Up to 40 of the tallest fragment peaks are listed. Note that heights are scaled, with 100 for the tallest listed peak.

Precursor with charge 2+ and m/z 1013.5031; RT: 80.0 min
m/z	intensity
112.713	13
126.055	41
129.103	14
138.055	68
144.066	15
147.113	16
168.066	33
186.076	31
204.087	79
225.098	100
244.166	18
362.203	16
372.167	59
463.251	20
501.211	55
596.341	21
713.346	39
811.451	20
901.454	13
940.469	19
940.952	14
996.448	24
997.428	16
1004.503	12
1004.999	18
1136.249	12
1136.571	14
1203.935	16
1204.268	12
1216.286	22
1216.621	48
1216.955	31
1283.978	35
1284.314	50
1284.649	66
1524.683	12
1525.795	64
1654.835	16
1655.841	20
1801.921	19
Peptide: SHFEPSEYIRYDLLEK
How sure: fairly high, 85%
Next best: something else - very low, 15%
Modified residues: none
Elemental formula: C93H136N22O29
Error: +3.6 ppm
Explained intensity: 34%
Protein's organism: Mus musculus
Measured neutral mass: 2024.992 Da
Termini: one end was not made by the enzyme
Stretches of unproven order: S1-H2, P5-D12, L13-E15
Matched peaks: b2 at 225.098, y12 at 1525.795, b3 at 372.167, b4 at 501.211, y13 iso1 at 1655.841, y14 at 1801.921, prec-18(2+) iso1 at 1004.999, y13 at 1654.835, y1 at 147.113, y1-18 at 129.103, y14(2+) at 901.454, prec-18(2+) at 1004.503, b12 at 1524.683

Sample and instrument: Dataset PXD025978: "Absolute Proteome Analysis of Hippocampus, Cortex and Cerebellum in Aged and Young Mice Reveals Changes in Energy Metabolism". The sample under study is from Mus musculus. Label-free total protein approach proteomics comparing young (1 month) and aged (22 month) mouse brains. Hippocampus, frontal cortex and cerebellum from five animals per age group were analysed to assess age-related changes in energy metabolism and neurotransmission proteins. Sample conditions: strain: C57BL/10J; extract: SDS lysate, MED FASP LysC and trypsin digest. The enzyme used for digestion was trypsin. Spectra were recorded on Q Exactive HF using HCD fragmentation.